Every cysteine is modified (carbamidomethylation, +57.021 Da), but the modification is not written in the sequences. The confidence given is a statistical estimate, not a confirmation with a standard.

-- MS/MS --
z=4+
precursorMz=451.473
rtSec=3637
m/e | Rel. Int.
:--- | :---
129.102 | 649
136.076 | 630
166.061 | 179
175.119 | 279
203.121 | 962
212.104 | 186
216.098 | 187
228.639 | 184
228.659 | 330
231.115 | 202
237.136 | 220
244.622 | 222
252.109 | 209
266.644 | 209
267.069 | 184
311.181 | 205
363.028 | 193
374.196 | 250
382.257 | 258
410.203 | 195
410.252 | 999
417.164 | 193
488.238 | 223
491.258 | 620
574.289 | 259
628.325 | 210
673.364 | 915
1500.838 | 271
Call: VHHNAPNEYLHSTQR (high)
Modifications: none
Monoisotopic mass: 1801.8608 Da
Protein: Nudix hydrolase 3 (ndx-3, Q23236)
Position in protein: 196-210
Organism: Caenorhabditis elegans
Measured neutral mass: 1801.863 Da
Interpreted peaks: [(136.076, "imm. Y"), (491.258, "y4"), (175.119, "y1"), (574.289, "y9(2+)"), (374.196, "b3"), (488.238, "b4"), (244.622, "b4(2+)"), (237.136, "b2"), (628.325, "y5")]

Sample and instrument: Taxon: Caenorhabditis elegans. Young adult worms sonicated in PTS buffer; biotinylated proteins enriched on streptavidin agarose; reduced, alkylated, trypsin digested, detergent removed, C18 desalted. Experimental condition: material: whole animals, neuronal proteins labelled by TurboID; genotype: pan-neuronal pkc-1(A160E) gain of function; pan-neuronal TurboID; time: young adult; extract: streptavidin-enriched proteins, total peptides. The protease used was trypsin. Instrument: Q Exactive HF; fragmentation: HCD.